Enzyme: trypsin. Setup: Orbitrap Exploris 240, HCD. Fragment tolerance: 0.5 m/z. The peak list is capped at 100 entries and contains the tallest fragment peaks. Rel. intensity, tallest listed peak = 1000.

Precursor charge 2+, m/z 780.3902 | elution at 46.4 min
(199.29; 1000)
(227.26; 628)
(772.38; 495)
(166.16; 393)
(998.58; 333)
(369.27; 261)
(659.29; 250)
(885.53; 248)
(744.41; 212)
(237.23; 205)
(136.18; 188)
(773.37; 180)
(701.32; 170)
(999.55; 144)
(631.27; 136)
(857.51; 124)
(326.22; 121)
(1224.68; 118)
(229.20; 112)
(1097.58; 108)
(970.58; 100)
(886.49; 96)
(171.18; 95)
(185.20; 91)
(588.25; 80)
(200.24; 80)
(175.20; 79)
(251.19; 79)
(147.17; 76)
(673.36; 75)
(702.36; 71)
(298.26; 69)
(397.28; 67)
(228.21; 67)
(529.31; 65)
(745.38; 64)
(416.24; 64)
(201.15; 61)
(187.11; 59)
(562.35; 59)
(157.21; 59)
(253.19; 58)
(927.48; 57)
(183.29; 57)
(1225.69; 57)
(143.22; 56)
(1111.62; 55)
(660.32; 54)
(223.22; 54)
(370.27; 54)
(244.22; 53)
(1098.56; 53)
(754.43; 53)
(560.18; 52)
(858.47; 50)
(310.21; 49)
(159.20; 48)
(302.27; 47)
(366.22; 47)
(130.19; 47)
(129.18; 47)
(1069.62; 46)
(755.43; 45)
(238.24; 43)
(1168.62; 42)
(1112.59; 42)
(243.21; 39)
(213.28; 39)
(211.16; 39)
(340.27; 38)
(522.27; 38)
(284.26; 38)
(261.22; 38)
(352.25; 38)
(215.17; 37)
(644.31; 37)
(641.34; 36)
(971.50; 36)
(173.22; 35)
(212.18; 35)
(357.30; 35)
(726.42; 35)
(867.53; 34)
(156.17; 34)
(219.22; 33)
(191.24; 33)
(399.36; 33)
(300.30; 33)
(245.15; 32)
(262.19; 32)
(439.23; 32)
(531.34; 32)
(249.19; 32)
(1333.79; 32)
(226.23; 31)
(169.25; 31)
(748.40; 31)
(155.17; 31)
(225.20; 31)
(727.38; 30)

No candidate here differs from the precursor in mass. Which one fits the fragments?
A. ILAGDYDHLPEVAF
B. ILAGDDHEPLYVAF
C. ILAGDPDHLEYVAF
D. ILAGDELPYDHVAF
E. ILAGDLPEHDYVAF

Best fit: A
The b and y ion matches total 11 for A, 7 for B, 8 for C, 7 for D and 7 for E.

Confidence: 0.99
Peak labels:
a2: 199.29
b2: 227.26
prec-NH3++: 772.38
y1: 166.16
b9: 998.58
b8: 885.53
y2: 237.23
imm Y: 136.18
b9 M+1: 999.55
a8: 857.51
b11: 1224.68
a9: 970.58
b8 M+1: 886.49
b3: 298.26
y5: 562.35
y8: 927.48
b11 M+1: 1225.69
b8-H2O: 867.53
y2-H2O: 219.22
b7: 748.40